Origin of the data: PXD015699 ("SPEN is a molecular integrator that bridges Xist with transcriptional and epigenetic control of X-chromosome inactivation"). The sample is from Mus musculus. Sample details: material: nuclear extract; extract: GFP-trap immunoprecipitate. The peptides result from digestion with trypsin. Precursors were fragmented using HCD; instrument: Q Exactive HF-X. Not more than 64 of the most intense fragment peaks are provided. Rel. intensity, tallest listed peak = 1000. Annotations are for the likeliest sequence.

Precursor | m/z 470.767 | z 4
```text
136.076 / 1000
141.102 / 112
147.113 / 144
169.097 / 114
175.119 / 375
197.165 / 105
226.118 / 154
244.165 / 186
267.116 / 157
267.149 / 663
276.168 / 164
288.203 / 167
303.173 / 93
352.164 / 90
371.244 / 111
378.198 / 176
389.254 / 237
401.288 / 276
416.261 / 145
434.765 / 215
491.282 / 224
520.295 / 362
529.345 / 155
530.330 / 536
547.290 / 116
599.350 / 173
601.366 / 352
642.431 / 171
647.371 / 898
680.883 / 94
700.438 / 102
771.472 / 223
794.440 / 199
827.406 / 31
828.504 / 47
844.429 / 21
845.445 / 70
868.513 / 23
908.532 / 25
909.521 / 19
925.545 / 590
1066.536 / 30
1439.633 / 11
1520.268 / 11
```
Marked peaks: 175.119: y1 +R, 288.203: y2 +I, 401.288: y3 +I, 530.330: y4 +E, 601.366: y5 +A, 700.438: y6 +V, 925.545: y8 +PQ, 599.350: y11^2+ +GSK, 680.883: y12^2+ +Y, 276.168: b2 +KF, 389.254: b3 +L, 520.295: b4 +M, 827.406: b7 +YGS, 794.440: y14-NH3^2+, 371.244: b3-H2O, 226.118: int PQ, 136.076: Y immonium
Rank 1: KFLMYGSKPQVAEIIR
Est. probability: 0.99
Modifications: none
Formula: C87H142N22O22S
Theoretical neutral mass: 1879.0390 Da
Source protein: Pumilio homolog 3 (Pum3, Q8BKS9)
Location: 220-235
Residues whose order the peaks leave open: K1-F2, G6-S7, P9-Q10
Looks chimeric with: FFGVISSGK (2+), giving 147.113: y1, 352.164: b3, 378.198: y4, 491.282: y5, 647.371: y7